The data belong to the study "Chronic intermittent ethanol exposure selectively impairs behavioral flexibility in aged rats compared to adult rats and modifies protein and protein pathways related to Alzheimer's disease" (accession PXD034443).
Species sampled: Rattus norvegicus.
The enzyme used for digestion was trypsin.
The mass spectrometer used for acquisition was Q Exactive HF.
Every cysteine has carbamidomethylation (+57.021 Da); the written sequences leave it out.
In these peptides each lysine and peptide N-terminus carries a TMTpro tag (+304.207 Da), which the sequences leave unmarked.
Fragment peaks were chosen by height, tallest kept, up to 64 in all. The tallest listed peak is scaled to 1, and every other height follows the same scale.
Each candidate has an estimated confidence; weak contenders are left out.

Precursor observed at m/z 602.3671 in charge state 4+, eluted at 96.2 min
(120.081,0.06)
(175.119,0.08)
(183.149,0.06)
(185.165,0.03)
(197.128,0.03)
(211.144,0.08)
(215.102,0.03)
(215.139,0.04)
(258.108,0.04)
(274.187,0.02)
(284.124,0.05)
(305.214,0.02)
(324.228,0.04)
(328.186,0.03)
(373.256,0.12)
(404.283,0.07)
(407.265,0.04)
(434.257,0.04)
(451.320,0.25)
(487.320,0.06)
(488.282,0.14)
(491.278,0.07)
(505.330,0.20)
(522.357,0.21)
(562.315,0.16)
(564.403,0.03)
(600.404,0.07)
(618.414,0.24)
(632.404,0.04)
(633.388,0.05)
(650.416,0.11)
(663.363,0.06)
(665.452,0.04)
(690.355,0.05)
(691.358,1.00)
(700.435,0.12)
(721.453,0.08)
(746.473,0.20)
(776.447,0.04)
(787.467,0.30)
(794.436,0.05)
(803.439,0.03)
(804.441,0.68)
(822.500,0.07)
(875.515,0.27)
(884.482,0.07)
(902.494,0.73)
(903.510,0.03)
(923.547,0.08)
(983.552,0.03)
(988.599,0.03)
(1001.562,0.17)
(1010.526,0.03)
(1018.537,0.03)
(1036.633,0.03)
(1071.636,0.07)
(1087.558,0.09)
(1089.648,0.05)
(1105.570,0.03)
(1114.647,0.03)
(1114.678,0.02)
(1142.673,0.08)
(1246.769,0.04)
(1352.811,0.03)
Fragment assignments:
451.32  y1 +K
522.36  y2 +A
650.42  y3 +Q
721.45  y4 +A
822.50  y5 +T
923.55  y6 +T
1036.63  y7 +L
1246.77  y9 +PL
404.28  b1 +V
505.33  b2 +T
618.41  b3 +I
746.47  b4 +Q
875.52  b5 +E
988.60  b6 +L
1089.65  b7 +T
632.40  y3-H2O
633.39  y3-NH3
487.32  b2-H2O
600.40  b3-H2O
1071.64  b7-H2O
1142.67  b8-H2O
1352.81  b10-H2O
324.23  internal PLL
305.21  cleaved tag
Putative IDs: {"VTIQELTAPLLTTAQAK": "almost certain, 99%"}
Formula: C96[13C]14H190N22[15N]4O32
Theoretical neutral mass: 2405.4391 Da
Precursor mass error: +0.1 ppm
Intensity explained: 33%
Protein's organism: Rattus norvegicus
Precursor neutral mass: 2405.439 Da